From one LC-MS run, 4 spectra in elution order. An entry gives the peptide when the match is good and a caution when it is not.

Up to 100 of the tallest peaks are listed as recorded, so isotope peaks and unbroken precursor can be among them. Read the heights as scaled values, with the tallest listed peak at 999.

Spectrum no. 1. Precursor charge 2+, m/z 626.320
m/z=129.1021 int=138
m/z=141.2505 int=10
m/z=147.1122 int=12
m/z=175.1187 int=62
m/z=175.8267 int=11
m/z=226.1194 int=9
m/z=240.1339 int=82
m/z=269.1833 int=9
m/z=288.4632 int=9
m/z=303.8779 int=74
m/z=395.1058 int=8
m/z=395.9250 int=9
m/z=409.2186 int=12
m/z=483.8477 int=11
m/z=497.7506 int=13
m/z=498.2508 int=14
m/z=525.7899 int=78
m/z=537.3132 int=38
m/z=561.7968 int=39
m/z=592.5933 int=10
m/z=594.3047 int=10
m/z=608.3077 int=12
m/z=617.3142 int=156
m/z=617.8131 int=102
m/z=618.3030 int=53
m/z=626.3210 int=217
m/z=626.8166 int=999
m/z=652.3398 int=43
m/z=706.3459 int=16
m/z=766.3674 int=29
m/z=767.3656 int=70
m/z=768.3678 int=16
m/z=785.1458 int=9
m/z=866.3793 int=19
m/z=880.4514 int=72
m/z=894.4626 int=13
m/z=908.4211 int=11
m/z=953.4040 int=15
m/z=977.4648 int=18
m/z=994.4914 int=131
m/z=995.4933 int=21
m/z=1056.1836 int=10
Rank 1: EKNLDDKAYR - 99%
Modified residues: none | Elemental formula: C53H86N16O19 | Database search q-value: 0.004 | Neutral mass: 1250.625 Da
Fragment matches: 175.1187 (y1) | 409.2186 (y3) | 537.3132 (y4) | 652.3398 (y5) | 767.3656 (y6) | 880.4514 (y7) | 994.4914 (y8) | 497.7506 (y8++) | 561.7968 (y9++) | 977.4648 (y8-NH3) | 240.1339 (b2-H2O) | 617.3142 (precursor-H2O++) | 626.3210 (precursor++) | 498.2508 (y8++ isotope) | 617.8131 (precursor-H2O++ isotope) | 768.3678 (y6 isotope) | 995.4933 (y8 isotope)

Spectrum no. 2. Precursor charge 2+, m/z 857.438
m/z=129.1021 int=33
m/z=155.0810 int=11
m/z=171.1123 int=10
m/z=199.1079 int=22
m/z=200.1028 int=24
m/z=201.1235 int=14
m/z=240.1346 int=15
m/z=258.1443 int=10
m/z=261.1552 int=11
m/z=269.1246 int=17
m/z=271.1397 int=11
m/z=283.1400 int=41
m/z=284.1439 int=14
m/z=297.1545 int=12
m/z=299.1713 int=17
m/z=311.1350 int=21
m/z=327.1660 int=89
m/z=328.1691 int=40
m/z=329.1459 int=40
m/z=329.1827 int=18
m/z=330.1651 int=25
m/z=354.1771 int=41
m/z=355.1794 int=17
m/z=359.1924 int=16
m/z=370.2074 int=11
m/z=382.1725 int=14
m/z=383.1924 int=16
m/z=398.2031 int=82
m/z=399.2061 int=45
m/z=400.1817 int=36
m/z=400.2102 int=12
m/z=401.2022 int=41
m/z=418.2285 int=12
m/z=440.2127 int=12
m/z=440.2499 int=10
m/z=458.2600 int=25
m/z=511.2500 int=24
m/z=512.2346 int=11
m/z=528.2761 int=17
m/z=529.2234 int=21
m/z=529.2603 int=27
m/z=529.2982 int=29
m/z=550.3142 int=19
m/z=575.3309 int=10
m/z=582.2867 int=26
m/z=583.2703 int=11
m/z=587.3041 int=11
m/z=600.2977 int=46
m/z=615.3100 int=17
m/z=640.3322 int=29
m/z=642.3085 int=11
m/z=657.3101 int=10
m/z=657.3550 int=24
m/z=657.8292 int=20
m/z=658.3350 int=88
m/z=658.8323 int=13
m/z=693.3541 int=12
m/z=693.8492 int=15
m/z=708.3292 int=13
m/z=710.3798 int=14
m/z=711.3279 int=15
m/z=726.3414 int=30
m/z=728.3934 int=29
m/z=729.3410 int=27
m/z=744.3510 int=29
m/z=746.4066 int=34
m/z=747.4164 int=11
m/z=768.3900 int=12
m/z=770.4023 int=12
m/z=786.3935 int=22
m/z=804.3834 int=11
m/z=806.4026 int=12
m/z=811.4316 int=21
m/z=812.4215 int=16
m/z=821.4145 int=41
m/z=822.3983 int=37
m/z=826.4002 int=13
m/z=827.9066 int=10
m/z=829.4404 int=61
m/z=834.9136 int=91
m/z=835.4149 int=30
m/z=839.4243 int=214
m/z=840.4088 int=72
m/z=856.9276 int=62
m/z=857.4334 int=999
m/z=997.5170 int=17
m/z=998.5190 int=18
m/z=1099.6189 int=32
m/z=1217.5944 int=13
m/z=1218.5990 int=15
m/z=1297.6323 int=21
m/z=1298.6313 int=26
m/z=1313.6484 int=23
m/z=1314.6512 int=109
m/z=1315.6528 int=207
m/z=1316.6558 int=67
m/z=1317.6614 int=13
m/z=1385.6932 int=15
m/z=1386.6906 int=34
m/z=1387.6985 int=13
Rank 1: no peptide assigned
Neutral mass: 1712.861 Da

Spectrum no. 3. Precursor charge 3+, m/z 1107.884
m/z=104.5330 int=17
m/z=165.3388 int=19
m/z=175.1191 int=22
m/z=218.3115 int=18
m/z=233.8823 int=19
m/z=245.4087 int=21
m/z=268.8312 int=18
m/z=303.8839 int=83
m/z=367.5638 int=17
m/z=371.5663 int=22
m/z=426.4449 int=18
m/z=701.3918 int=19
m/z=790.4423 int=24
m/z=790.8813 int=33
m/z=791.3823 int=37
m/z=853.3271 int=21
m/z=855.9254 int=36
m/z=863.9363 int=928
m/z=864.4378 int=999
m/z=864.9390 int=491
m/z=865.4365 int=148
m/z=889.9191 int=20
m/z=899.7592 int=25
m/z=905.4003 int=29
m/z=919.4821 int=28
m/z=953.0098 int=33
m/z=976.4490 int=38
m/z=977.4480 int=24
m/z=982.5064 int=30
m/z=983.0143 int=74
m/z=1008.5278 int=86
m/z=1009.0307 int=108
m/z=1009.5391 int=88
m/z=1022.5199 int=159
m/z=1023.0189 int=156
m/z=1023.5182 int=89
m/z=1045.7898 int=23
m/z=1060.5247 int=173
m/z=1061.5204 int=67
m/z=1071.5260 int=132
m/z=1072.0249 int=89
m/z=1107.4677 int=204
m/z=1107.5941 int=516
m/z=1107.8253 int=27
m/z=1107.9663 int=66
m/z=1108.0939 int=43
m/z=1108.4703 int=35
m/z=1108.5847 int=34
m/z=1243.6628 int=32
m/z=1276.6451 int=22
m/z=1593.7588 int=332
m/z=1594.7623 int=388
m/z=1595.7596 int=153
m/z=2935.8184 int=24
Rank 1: unassigned
Neutral mass: 3320.630 Da

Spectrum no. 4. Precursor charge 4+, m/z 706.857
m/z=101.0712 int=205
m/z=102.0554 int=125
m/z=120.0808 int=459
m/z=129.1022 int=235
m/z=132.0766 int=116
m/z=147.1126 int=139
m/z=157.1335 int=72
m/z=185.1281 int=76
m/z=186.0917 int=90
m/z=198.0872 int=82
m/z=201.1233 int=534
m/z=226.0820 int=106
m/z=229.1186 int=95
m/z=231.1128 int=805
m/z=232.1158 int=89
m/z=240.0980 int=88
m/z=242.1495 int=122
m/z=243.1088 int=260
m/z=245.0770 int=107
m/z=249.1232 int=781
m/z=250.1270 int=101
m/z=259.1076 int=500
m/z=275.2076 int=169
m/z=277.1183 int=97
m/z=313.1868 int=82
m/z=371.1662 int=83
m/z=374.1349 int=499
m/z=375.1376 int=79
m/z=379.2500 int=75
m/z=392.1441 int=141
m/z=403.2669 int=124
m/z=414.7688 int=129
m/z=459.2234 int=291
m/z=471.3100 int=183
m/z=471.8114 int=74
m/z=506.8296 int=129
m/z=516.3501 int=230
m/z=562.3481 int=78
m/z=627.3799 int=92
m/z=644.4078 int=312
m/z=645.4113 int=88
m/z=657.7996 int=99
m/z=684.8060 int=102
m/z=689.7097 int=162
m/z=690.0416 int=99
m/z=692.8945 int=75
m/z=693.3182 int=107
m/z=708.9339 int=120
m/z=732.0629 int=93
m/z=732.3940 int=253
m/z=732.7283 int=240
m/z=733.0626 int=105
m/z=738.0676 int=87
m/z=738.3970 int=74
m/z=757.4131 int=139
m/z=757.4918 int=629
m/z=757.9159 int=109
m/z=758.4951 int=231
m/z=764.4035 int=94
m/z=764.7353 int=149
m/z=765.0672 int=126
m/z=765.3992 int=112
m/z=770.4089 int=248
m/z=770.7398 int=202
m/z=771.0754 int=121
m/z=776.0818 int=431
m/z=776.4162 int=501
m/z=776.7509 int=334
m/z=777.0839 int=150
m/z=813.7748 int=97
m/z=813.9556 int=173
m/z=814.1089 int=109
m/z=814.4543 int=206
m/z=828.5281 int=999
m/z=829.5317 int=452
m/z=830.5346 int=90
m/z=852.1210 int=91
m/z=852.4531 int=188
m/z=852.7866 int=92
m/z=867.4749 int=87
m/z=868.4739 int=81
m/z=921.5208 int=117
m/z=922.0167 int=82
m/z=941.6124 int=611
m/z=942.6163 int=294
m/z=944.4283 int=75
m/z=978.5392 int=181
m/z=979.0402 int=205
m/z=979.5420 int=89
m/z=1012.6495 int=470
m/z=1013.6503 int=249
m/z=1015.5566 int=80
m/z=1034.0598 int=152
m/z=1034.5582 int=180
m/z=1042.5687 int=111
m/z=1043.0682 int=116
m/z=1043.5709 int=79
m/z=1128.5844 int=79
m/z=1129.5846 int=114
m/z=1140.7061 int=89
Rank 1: no confident match
Neutral mass: 2823.399 Da

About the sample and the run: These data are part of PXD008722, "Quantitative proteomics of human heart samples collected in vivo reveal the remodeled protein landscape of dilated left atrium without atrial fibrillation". Origin (species): Homo sapiens. Sample conditions: material: right atrium biopsy; clinical group: mitral valve regurgitation; fraction: 7. Proteolysis: trypsin. Recorded with HCD fragmentation (instrument: Q Exactive).